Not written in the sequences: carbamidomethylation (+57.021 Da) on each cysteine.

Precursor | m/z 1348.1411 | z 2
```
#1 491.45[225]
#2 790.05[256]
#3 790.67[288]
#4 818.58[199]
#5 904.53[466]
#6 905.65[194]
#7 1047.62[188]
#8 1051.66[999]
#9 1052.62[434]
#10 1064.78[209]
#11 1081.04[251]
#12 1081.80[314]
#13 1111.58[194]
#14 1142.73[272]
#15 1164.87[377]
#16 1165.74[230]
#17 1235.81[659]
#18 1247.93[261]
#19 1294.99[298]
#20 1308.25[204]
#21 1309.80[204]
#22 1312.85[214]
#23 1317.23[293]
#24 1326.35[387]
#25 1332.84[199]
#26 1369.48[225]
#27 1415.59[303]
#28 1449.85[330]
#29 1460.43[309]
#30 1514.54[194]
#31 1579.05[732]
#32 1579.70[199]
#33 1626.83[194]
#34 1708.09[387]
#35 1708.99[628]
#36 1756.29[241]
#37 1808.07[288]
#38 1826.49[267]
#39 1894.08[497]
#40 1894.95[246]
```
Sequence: VGSTQDTLSVEEVDALFNALDSDNR
ID confidence: 90%
Close rivals: none
Elemental formula: C112H179N31O46 | Calculated mass: 2694.2620 Da | Matched intensity: 52% | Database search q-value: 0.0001 | Protein match: I/6 autoantigen (Q26768) | Protein positions: 103-127 | Precursor neutral mass: 2694.268 Da | Residues whose order the peaks leave open: V1-L8, S9-V10, V13-D14, A19-D21, S22-R25
Ion assignments: 491.45 -> y4, 790.67 -> y7, 904.53 -> y8, 1051.66 -> y9, 1164.87 -> y10, 1235.81 -> y11, 1449.85 -> y13, 1579.05 -> y14, 790.05 -> y14^2, 1708.09 -> y15, 1894.08 -> y17, 1332.84 -> y12-H2O, 1626.83 -> b16-H2O, 905.65 -> y8+i, 1052.62 -> y9+i, 1165.74 -> y10+i, 1894.95 -> y17+i

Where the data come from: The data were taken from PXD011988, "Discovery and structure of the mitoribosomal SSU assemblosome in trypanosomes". The sample is from Trypanosoma brucei brucei TREU927. Experimental condition: strain: TREU927; material: affinity-purified mitoribosomal small subunit assembly intermediate. Peptides were produced with trypsin as the protease. What were the spectra measured on? LTQ Orbitrap Elite. Low-resolution MS/MS; allow 0.5 m/z on fragment masses.